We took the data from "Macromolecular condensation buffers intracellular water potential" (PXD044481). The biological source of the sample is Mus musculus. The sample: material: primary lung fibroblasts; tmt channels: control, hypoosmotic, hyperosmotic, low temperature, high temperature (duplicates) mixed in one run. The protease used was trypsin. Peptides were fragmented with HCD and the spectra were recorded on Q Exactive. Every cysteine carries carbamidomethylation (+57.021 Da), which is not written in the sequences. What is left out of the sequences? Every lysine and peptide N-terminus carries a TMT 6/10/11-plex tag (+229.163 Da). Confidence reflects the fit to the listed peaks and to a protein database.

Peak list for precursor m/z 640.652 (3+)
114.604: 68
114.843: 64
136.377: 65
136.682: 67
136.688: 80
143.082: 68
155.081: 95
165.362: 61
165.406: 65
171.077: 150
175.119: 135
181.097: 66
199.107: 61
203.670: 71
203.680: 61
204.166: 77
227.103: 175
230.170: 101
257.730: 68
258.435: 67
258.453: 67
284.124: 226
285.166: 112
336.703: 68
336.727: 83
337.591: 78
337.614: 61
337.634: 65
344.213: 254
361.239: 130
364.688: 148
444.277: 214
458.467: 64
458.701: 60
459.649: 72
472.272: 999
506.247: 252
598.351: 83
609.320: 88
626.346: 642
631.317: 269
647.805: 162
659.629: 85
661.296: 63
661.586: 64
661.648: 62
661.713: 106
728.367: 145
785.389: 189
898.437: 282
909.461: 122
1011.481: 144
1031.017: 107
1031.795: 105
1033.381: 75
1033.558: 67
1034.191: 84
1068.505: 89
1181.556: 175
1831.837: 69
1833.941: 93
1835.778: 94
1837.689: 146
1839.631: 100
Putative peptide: NQPGP[+15.9949]P[+15.9949]GP[+15.9949]P[+15.9949]GPP[+15.9949]GSAGAR, likely
Precursor neutral mass: 1918.934 Da
Fragment assignments: internal GP[+15.9949]-CO (143.082) | internal PG (155.081) | internal GP[+15.9949] (171.077) | y1 (175.119) | internal P[+15.9949]P[+15.9949]-CO (199.107) | internal P[+15.9949]P[+15.9949] (227.103) | cleaved tag (230.170) | internal GP[+15.9949]P[+15.9949] (284.124) | y3-H2O (285.166) | b1 (344.213) | y8²⁺ (364.688) | a2 (444.277) | b2 (472.272) | y11²⁺ (506.247) | a4 (598.351) | b4-NH3 (609.320) | b4 (626.346) | y7 (631.317) | y14²⁺ (647.805) | y8 (728.367) | y9 (785.389) | y10 (898.437) | b7 (909.461) | y11 (1011.481) | y12 (1068.505) | y13 (1181.556)